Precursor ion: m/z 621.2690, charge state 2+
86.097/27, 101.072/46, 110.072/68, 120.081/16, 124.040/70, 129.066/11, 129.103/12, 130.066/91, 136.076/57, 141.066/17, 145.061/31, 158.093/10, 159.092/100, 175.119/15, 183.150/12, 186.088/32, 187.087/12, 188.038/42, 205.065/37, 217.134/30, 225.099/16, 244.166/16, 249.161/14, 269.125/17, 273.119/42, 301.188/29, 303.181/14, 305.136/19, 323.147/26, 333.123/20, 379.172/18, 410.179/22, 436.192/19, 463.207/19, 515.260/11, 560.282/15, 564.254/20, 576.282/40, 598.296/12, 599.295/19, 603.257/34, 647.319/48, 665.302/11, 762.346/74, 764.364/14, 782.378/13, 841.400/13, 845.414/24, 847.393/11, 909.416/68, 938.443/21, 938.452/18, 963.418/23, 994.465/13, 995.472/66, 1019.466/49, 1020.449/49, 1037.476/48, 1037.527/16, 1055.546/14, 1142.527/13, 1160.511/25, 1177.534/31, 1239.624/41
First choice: GM(+15.99)QFDAGSMGPK
ID confidence: 99%
Monoisotopic mass: 1240.5216 Da | Mass error: +1.5 ppm | Intensity explained: 31% | Cleavages seen: 7 of 11
Peak annotations:
Q immonium 101.072
F immonium 120.081
y(1)-18 129.103
b(2)-64 141.066
b(2) 205.065
y(2) 244.166
b(3)-64 269.125
y(3) 301.188
b(3) 333.123
y(6) 576.282
y(7) 647.319
y(8) 762.346
y(9) 909.416
y(10)-18 1019.466
y(10)-17 1020.449
y(10) 1037.476

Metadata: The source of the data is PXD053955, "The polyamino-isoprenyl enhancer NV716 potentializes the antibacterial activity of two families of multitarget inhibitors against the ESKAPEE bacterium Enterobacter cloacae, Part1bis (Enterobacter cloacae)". Sample origin: Enterobacter cloacae. The sample: strain: ATCC 23355; material: cell lysate; extract: streptavidin enrichment of click-labelled proteins. The enzyme used for digestion was trypsin. Instrument for these spectra: Q Exactive Plus. Peaks come from MaxQuant's processed lists, in which most multiply charged fragments are given as 1+.